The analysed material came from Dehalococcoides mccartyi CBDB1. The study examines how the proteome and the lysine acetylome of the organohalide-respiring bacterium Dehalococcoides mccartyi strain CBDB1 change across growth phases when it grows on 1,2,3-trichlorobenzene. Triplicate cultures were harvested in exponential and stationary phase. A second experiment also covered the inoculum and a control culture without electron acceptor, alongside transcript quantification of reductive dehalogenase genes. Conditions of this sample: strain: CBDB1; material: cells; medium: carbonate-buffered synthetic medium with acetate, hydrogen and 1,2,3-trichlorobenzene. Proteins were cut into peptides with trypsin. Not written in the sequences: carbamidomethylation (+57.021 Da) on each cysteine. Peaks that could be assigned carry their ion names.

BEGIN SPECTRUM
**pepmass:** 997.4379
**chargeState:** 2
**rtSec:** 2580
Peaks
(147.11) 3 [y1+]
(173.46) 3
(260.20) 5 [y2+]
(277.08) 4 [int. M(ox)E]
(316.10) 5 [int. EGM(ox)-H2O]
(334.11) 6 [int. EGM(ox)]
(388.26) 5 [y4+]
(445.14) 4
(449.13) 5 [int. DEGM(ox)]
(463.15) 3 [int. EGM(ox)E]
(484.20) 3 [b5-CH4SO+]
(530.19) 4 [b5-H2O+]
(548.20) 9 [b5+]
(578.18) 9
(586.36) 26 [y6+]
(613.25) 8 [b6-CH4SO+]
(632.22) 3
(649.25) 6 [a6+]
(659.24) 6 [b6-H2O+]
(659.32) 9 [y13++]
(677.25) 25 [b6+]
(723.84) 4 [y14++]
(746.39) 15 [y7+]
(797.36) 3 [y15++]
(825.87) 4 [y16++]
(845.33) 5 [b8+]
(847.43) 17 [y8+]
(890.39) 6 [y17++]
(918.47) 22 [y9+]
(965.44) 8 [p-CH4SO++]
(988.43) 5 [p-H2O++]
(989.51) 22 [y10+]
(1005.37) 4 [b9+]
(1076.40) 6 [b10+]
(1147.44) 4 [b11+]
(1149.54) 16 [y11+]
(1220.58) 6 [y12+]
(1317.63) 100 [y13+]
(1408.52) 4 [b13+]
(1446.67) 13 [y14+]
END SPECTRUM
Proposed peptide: VDEGM(ox)EPACAATCPTGAIK
Estimated confidence: 0.99
Elemental formula: C80H132N22O31S3 | Precursor mass error: +1.1 ppm | Explained intensity: 95% | Bond coverage: 15 of 18 | Taxon: Dehalococcoides mccartyi | Stretches of unproven order: V1-D2, P14-T15, G16-A17